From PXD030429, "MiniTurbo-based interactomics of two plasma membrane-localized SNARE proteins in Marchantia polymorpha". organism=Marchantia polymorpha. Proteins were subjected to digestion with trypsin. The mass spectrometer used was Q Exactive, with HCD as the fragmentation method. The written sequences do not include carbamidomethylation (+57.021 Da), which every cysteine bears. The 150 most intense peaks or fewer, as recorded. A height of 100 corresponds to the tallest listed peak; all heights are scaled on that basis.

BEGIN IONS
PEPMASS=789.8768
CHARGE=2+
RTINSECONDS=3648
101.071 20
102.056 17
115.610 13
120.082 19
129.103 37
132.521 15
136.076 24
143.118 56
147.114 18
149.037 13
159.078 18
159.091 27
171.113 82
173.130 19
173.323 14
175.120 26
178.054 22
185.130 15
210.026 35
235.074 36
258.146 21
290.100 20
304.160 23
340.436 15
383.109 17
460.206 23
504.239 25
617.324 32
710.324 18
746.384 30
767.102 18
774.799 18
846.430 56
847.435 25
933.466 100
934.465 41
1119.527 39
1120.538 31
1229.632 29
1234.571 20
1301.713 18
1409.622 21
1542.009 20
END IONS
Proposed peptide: VASSDWSTQLEAER [0.99]
Modifications: none
Formula: C66H103N19O26
Calculated mass: 1577.7322 Da
Explained intensity: 59%
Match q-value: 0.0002
Source protein: Uncharacterized protein (AXG93_3217s1250, A0A176VWC8)
Residues the ladder does not order: V1-A2, T8-Q9, E11-A12
Identified fragments:
- 175.120: y1
- 304.160: y2
- 504.239: y4
- 617.324: y5
- 846.430: y7
- 933.466: y8
- 1119.527: y9
- 1234.571: y10
- 171.113: b2
- 258.146: b3
- 460.206: b5
- 143.118: a2
- 159.078: AS internal
- 290.100: SSD internal
- 101.071: imm(Q)
- 102.056: imm(E)
- 159.091: imm(W)
- 847.435: y7 isotope
- 934.465: y8 isotope
- 1120.538: y9 isotope